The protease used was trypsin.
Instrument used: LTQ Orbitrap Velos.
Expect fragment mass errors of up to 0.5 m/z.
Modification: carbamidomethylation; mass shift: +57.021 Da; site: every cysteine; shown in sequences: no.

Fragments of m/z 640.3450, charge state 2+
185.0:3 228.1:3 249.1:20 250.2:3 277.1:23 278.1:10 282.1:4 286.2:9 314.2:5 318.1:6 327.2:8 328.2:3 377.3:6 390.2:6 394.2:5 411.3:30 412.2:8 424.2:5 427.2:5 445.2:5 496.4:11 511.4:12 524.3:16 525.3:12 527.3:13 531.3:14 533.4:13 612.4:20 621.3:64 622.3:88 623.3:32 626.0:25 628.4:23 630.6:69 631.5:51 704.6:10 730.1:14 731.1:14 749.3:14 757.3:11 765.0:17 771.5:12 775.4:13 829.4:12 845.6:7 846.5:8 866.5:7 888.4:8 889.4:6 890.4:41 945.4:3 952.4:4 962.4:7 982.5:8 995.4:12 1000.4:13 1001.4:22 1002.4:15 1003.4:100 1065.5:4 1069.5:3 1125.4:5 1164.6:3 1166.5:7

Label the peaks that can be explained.
y2 at 318.1; y4 at 531.3; y6 at 775.4; y7 at 890.4; y8 at 1003.4; y9 at 1166.5; b2 at 277.1; b3 at 390.2; b6 at 749.3; b8 at 962.4; b9 at 1125.4; b8-NH3 at 945.4; a2 at 249.1

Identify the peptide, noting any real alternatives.
IYLDMLNVYK[Label:13C(6)15N(2)]
Posterior probability: 0.99
Runners-up: none close